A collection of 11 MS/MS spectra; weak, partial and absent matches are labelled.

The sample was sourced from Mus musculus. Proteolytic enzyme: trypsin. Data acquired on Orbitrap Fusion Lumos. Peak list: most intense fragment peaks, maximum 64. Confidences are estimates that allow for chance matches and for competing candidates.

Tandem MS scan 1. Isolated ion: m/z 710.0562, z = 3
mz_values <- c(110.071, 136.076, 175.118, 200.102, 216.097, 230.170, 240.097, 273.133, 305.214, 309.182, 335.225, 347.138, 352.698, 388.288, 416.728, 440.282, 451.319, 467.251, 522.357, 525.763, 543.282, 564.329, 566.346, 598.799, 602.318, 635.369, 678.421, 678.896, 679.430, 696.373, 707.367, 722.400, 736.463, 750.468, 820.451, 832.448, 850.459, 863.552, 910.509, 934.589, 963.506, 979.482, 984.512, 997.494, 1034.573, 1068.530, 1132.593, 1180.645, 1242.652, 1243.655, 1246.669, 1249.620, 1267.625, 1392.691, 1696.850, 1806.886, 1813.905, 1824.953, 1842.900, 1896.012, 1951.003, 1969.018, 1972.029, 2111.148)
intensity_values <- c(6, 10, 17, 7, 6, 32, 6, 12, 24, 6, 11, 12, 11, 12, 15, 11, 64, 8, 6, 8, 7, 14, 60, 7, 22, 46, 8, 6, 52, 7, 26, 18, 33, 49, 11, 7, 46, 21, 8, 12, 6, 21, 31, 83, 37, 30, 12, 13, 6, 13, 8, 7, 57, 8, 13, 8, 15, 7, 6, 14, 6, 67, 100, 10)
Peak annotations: no assignments
Best match: none found
Observed mass: 2127.147 Da

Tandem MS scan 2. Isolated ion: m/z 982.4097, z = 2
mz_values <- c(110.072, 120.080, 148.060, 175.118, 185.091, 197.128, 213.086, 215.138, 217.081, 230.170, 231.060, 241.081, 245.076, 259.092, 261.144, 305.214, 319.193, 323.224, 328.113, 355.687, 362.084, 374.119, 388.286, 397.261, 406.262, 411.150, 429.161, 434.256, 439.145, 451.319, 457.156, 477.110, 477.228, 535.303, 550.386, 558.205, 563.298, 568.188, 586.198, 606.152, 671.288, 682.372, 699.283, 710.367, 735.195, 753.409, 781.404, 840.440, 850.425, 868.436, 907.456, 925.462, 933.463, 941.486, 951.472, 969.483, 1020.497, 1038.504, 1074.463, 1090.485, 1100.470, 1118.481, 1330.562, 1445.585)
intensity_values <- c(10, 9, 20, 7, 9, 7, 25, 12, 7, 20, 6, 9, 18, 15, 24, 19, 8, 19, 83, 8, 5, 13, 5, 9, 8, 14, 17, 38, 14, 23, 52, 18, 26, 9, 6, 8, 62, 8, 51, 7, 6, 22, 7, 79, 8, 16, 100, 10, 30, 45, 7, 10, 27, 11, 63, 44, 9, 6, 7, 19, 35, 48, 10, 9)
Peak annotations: 148.060 = y1 +E; 261.144 = y2 +I; 434.256 = b1 +[+304.2071]-E; 563.298 = b2 +E; 710.367 = b3 +F; 781.404 = b4 +A; 868.436 = b5 +S; 969.483 = b6 +T; 1118.481 = b7 +C[+45.9877]; 1330.562 = b9 +PD; 1445.585 = b10 +D; 850.425 = b5-H2O; 951.472 = b6-H2O; 1100.470 = b7-H2O; 406.262 = a1; 535.303 = a2; 682.372 = a3; 753.409 = a4; 840.440 = a5; 941.486 = a6; 1090.485 = a7; 185.091 = PD-CO internal; 213.086 = PD internal; 217.081 = DE-CO internal; 231.060 = DD internal; 241.081 = EE-H2O internal; 245.076 = DE internal; 259.092 = EE internal; 328.113 = PDD internal; 362.084 = C[+45.9877]PD internal; 374.119 = DEE internal; 457.156 = PDDE internal; 477.110 = C[+45.9877]PDD internal; 586.198 = PDDEE internal; 699.283 = PDDEEI internal; 120.080 = imm F; 305.214 = intact tag
Best match: [+304.2071]-EEFASTC[+45.9877]PDDEEIE
Match probability: 0.90
Protein match: Chloride intracellular channel protein 1 (Clic1, Q9Z1Q5); Protein's organism: Mus musculus; Observed mass: 1962.805 Da

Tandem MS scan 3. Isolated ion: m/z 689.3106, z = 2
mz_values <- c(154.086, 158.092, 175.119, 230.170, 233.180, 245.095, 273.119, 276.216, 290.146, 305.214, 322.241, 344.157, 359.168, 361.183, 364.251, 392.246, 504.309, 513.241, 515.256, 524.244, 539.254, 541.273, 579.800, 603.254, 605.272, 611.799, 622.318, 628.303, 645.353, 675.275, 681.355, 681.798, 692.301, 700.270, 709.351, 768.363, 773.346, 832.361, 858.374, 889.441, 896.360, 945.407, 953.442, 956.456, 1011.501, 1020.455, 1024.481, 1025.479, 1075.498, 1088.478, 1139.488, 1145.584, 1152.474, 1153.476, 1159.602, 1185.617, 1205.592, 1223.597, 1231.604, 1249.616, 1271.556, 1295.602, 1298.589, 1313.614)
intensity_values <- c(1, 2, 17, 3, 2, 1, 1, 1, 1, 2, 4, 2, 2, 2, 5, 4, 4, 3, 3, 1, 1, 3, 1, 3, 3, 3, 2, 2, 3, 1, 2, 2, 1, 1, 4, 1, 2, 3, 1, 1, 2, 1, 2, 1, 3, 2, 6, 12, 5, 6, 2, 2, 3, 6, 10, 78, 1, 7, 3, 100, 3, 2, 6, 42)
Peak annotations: 175.119 = y1 +R; 290.146 = y2 +D; 361.183 = y3 +A; 605.272 = y5 +PM[Oxidation]; 692.301 = y6 +S; 392.246 = b1 +[TMTpro]-S; 773.346 = b4 +MM[Dioxidation]S; 1088.478 = b7 +PM[Oxidation]A; 158.092 = y1-NH3; 273.119 = y2-NH3; 344.157 = y3-NH3; 541.273 = y5-CH4SO; 628.303 = y6-CH4SO; 675.275 = y6-NH3; 953.442 = b6-CH4SO; 1024.481 = b7-CH4SO; 364.251 = a1; 305.214 = intact tag
Best match: [TMTpro]-SMM[Dioxidation]SPM[Oxidation]ADR
Match probability: 0.20
Next best: [TMTpro]-SM[Dioxidation]MSPM[Oxidation]ADR (confidence 0.15)
Localization is not certain.
Observed mass: 1376.607 Da

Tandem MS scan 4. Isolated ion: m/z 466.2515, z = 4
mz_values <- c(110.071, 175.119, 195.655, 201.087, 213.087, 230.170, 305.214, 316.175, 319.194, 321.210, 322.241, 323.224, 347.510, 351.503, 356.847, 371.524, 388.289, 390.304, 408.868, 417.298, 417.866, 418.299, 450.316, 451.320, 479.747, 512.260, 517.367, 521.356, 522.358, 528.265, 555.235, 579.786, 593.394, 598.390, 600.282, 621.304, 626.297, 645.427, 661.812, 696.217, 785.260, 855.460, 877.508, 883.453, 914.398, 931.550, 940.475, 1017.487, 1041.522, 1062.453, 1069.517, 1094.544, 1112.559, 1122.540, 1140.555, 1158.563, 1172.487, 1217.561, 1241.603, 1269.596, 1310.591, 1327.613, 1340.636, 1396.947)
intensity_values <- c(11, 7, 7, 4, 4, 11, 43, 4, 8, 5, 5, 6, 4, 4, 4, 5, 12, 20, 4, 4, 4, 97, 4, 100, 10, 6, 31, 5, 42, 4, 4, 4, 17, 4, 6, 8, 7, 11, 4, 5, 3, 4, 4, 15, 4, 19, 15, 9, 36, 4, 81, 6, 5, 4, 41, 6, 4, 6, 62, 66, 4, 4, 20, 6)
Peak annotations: 451.320 = y1 +K[TMTpro]; 522.358 = y2 +A; 593.394 = y3 +A; 1217.561 = y9; 418.299 = b1 +[TMTpro]-I; 517.367 = b2 +V; 645.427 = b3 +Q; 883.453 = b5 +AE[Cation:Ca]; 940.475 = b6 +G; 1069.517 = b7 +E; 1140.555 = b8 +A; 1269.596 = b9 +E; 1340.636 = b10 +A; 600.282 = y9-H2O(2+); 1327.613 = y10-H2O; 1122.540 = b8-H2O; 390.304 = a1; 855.460 = a5; 1041.522 = a7; 1112.559 = a8; 1241.603 = a9; 201.087 = EA internal; 305.214 = intact tag
Best match: [TMTpro]-IVQAEGEAEAAK[TMTpro] with a calcium ion in place of two protons (+37.947 Da); the site is not settled
Match probability: 0.90
Protein match: Prohibitin-2 (Phb2, O35129); Protein's organism: Mus musculus; Observed mass: 1860.977 Da

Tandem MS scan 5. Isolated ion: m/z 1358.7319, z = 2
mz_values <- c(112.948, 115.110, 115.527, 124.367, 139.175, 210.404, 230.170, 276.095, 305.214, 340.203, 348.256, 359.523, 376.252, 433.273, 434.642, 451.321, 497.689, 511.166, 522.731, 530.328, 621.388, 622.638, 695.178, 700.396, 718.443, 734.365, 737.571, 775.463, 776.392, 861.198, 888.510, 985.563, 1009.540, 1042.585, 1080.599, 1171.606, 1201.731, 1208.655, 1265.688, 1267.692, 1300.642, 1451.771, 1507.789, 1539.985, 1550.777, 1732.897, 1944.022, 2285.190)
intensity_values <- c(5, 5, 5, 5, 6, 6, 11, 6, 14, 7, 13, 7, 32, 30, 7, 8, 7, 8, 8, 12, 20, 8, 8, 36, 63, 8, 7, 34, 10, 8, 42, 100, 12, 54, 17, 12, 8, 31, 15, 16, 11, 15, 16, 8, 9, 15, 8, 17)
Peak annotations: 451.321 = y1 +K[TMTpro]; 621.388 = y3 +P[Oxidation]G; 718.443 = y4 +P; 775.463 = y5 +G; 888.510 = y6 +P[Oxidation]; 985.563 = y7 +P; 1042.585 = y8 +G; 1267.692 = y11 +GPA; 1451.771 = y13 +PS; 376.252 = b1 +[TMTpro]-A; 433.273 = b2 +G; 530.328 = b3 +P; 700.396 = b5 +P[Oxidation]G; 1080.599 = b9; 1208.655 = b10 +Q; 1265.688 = b11 +G; 348.256 = a1; 305.214 = intact tag
Best match: [TMTpro]-AGPP[Oxidation]GPP[Oxidation]GLQGPSGPAGPP[Oxidation]GPP[Oxidation]GK[TMTpro]
Match probability: 0.70
Observed mass: 2715.449 Da

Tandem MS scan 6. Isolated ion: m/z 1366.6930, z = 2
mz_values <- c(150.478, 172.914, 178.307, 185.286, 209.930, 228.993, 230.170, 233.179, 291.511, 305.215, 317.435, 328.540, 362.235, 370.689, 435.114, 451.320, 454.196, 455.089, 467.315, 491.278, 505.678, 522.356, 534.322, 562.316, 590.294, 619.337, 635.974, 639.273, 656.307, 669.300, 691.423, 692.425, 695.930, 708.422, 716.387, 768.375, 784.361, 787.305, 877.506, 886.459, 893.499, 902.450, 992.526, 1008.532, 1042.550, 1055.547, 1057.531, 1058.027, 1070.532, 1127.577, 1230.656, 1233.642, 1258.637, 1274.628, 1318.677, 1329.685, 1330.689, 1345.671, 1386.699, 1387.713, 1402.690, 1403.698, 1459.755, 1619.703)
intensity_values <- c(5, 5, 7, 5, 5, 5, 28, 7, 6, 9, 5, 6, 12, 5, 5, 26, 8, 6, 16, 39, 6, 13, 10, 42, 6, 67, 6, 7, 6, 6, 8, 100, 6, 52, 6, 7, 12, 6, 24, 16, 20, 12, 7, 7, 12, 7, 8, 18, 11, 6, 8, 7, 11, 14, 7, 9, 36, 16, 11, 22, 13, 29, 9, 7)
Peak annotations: 451.320 = y1 +K[TMTpro]; 522.356 = y2 +A; 692.425 = y4 +P[Oxidation]G; 877.506 = y6 +GQ; 992.526 = y7 +D; 1233.642 = y10 +P[Oxidation]GA; 1330.689 = y11 +P; 1387.713 = y12 +G; 1057.531 = y20(2+); 362.235 = b1 +[TMTpro]-G; 491.278 = b2 +E; 562.316 = b3 +A; 619.337 = b4 +G; 716.387 = b5 +P; 886.459 = b7 +P[Oxidation]G; 1274.628 = b11; 1345.671 = b12 +A; 1402.690 = b13 +G; 534.322 = a3; 454.196 = PP[Oxidation]GAD internal; 305.215 = intact tag; 1058.027 = y20(2+) M+1
Best match: [TMTpro]-GEAGPP[Oxidation]GP[Oxidation]AGFAGPP[Oxidation]GADGQP[Oxidation]GAK[TMTpro]
Match probability: 0.70
Observed mass: 2731.371 Da

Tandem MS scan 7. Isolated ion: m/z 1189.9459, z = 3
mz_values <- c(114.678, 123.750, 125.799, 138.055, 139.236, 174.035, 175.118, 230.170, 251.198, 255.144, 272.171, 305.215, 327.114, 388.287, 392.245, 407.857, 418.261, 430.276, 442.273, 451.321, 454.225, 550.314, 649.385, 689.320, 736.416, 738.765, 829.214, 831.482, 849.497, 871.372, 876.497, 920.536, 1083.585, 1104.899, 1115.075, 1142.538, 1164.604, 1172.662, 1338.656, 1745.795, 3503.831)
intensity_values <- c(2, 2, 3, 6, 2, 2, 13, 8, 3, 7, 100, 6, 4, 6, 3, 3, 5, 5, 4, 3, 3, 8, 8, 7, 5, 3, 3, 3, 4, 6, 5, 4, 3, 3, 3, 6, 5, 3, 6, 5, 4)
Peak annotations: 175.118 = y1 +R; 272.171 = y2 +P; 689.320 = y7; 1142.538 = y11; 1338.656 = y13 +PV; 392.245 = b1 +[TMTpro]-S; 550.314 = b3 +SA; 649.385 = b4 +V; 736.416 = b5 +S; 849.497 = b6 +L; 920.536 = b7 +A; 255.144 = y2-NH3; 831.482 = b6-H2O; 454.225 = PQLN[Deamidated] internal; 305.215 = intact tag
Best match: [TMTpro]-SSAVSLAENGVM[Oxidation]AEEK[TMTpro]PVPQLN[Deamidated]GSTGDPR isolated at M+2
Match probability: 0.75
Next best: [TMTpro]-SSAVSLAEN[Deamidated]GVM[Oxidation]AEEK[TMTpro]PVPQLNGSTGDPR isolated at M+2 (confidence 0.15)
Protein match: Constitutive coactivator of PPAR-gamma-like protein 1 (FAM120A, Q6A0A9); Protein's organism: Mus musculus; Observed mass: 3566.816 Da (M+2 peak)

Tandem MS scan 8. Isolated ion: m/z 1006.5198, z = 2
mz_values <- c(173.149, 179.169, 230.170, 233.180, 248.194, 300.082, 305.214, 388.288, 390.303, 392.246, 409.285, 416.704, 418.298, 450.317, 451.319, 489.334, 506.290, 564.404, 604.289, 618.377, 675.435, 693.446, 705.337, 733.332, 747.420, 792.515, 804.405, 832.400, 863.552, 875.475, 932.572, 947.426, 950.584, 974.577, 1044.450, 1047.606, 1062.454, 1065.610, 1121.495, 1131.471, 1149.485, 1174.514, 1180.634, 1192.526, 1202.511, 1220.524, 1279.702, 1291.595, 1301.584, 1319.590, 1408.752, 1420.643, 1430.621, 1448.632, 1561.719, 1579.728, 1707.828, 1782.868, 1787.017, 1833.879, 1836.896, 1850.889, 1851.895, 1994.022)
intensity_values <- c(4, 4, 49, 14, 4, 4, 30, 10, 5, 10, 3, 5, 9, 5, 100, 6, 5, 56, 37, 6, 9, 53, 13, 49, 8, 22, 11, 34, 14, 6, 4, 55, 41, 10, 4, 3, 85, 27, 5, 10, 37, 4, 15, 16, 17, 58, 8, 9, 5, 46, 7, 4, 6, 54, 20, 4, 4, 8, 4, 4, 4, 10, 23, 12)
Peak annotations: 451.319 = y1 +K[TMTpro]; 564.404 = y2 +L; 693.446 = y3 +E; 792.515 = y4 +V; 863.552 = y5 +A; 950.584 = y6 +S; 1065.610 = y7 +D; 1180.634 = y8 +D; 1279.702 = y9 +V; 1408.752 = y10 +E; 392.246 = b1 +[TMTpro]-S; 604.289 = b3 +D[Dehydrated]D; 733.332 = b4 +E; 832.400 = b5 +V; 947.426 = b6 +D; 1062.454 = b7 +D; 1149.485 = b8 +S; 1220.524 = b9 +A; 1319.590 = b10 +V; 1448.632 = b11 +E; 1561.719 = b12 +L; 675.435 = y3-H2O; 932.572 = y6-H2O; 1047.606 = y7-H2O; 1044.450 = b7-H2O; 1131.471 = b8-H2O; 1202.511 = b9-H2O; 1301.584 = b10-H2O; 1430.621 = b11-H2O; 705.337 = a4; 804.405 = a5; 1121.495 = a8; 1192.526 = a9; 1291.595 = a10; 1420.643 = a11; 305.214 = intact tag
Best match: [TMTpro]-SD[Dehydrated]DEVDDSAVELK[TMTpro]
Match probability: 0.45
Next best: [TMTpro]-SDD[Dehydrated]EVDDSAVELK[TMTpro] (confidence 0.45)
Localization is not certain.
Protein match: Collagen alpha-3(VI) chain (Col6a3, E9PWQ3); Protein's organism: Mus musculus; Observed mass: 2011.025 Da

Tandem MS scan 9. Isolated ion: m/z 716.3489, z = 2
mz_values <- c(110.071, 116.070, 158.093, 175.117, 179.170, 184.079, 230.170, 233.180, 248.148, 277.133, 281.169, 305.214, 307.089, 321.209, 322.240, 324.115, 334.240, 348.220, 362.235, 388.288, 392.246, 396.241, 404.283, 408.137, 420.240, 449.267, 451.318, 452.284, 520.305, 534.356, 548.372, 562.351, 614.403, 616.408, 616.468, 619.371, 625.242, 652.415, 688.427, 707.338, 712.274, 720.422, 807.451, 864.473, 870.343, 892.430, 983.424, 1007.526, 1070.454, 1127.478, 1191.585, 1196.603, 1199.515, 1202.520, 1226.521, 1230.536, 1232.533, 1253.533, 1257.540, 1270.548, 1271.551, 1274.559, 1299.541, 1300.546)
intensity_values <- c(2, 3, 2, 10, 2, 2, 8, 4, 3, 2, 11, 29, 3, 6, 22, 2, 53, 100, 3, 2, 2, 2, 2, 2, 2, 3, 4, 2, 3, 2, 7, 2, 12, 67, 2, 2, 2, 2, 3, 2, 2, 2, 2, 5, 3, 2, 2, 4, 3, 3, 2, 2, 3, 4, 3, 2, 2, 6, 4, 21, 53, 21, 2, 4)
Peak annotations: 175.117 = y1 +R; 324.115 = y2 +C[+45.9877]; 625.242 = y5 +GE[+14.0157]T; 712.274 = y6 +S; 870.343 = y8 +GT; 983.424 = y9 +L; 1070.454 = y10 +S; 362.235 = b1 +[+304.2071]-G; 449.267 = b2 +S; 562.351 = b3 +L; 619.371 = b4 +G; 720.422 = b5 +T; 807.451 = b6 +S; 864.473 = b7 +G; 1007.526 = b8 +E[+14.0157]; 158.093 = y1-NH3; 307.089 = y2-NH3; 408.137 = y3-NH3; 334.240 = a1; 534.356 = a3; 707.338 = p-H2O(2+); 305.214 = intact tag
Best match: [+304.2071]-GSLGTSGE[+14.0157]TC[+45.9877]R
Match probability: 0.40
Observed mass: 1430.683 Da

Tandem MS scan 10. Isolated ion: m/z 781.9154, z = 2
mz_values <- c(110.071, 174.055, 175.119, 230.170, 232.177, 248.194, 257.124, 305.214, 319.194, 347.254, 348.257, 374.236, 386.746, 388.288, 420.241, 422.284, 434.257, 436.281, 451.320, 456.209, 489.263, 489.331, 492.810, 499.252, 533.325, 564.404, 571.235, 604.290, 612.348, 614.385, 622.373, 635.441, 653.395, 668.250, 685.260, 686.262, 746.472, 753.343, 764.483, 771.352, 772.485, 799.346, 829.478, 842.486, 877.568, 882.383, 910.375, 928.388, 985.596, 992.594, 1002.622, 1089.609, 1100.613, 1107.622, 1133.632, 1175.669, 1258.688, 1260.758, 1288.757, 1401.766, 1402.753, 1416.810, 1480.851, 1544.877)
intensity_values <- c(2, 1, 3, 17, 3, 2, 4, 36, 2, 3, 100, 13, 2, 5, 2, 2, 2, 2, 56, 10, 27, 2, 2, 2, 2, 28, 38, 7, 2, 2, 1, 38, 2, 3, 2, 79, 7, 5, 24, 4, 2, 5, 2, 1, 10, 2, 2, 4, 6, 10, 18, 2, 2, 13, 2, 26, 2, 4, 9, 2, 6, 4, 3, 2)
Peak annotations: 451.320 = y1 +K[+304.2071]; 564.404 = y2 +L; 635.441 = y3 +A; 764.483 = y4 +E; 877.568 = y5 +L; 992.594 = y6 +D; 1107.622 = y7 +D; 456.209 = b1 +[+304.2071]-C[+47.9847]; 571.235 = b2 +D; 686.262 = b3 +D; 799.346 = b4 +L; 928.388 = b5 +E; 746.472 = y4-H2O; 374.236 = y4-NH3(2+); 1089.609 = y7-H2O; 668.250 = b3-H2O; 910.375 = b5-H2O; 771.352 = a4; 305.214 = intact tag
Best match: [+304.2071]-C[+47.9847]DDLEALK[+304.2071]
Match probability: 0.40
Observed mass: 1561.816 Da

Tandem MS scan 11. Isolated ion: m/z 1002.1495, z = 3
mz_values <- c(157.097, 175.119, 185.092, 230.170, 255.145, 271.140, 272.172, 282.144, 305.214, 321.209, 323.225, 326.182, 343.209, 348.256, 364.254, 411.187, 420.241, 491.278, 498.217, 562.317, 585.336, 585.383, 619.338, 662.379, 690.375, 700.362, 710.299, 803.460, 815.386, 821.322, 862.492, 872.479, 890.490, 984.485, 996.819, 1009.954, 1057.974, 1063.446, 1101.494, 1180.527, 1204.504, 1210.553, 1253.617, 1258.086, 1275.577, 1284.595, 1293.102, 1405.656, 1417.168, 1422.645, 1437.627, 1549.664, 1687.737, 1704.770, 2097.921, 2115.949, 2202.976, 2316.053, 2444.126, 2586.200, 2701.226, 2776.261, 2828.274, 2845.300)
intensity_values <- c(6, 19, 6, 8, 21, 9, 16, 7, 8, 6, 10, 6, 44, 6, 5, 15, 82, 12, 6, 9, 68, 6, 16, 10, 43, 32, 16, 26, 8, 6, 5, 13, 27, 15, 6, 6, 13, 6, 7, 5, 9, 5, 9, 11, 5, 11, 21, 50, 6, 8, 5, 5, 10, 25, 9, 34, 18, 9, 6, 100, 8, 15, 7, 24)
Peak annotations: 175.119 = y1 +R; 272.172 = y2 +P; 343.209 = y3 +A; 585.336 = y5 +LE; 700.362 = y6 +D; 815.386 = y7 +D; 1405.656 = y12; 1704.770 = y15 +PSD; 1057.974 = y19(2+); 1101.494 = y20(2+) +S; 1293.102 = y25(2+); 420.241 = b1 +[+304.2071]-N[+0.9840]; 491.278 = b2 +A; 562.317 = b3 +A; 619.338 = b4 +G; 690.375 = b5 +A; 803.460 = b6 +I; 890.490 = b7 +S; 1210.553 = b21(2+); 255.145 = y2-NH3; 326.182 = y3-NH3; 1204.504 = y10-NH3; 1687.737 = y15-NH3; 2097.921 = y19-NH3; 1284.595 = y25-NH3(2+); 872.479 = b7-H2O; 1258.086 = b22-H2O(2+); 662.379 = a5; 862.492 = a7; 157.097 = SP-CO internal; 185.092 = SP internal; 271.140 = AAGA internal; 282.144 = SPP internal; 411.187 = PPSE internal; 498.217 = PSEPS internal; 305.214 = intact tag
Best match: [+304.2071]-N[+0.9840]AAGAISPPSEPSDAITC[+45.9877]RDDLEAPR
Match probability: 0.90
Protein match: Titin (Ttn, A2ASS6); Protein's organism: Mus musculus; Observed mass: 3003.427 Da